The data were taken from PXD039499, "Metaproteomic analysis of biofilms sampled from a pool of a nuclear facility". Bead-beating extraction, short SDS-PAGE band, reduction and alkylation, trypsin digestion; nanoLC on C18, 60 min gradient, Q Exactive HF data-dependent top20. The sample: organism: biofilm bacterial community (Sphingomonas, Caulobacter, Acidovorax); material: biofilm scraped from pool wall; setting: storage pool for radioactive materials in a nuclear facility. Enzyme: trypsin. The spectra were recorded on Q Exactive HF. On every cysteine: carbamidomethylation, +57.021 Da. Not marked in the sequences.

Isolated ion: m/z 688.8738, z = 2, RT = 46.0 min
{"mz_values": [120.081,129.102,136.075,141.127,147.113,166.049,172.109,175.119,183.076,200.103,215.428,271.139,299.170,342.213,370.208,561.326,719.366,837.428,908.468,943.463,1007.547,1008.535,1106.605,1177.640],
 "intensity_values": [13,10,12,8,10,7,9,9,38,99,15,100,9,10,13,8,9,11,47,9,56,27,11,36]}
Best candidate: AQAVVAFETEIAK, 0.99
Elemental formula: C62H101N15O20
Matched intensity: 83%
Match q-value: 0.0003
Measured neutral mass: 1375.733 Da
Residues whose order the peaks leave open: A1-Q2, F7-E8, T9-A12
Peaks accounted for: 120.081 is Imm-F; 129.102 is y1-H2O; 147.113 is y1; 172.109 is a2; 183.076 is b2-NH3; 200.103 is b2; 271.139 is b3; 299.170 is int. QAV; 342.213 is a4; 370.208 is b4; 561.326 is y5; 837.428 is y7; 908.468 is y8; 1007.547 is y9; 1106.605 is y10; 1177.640 is y11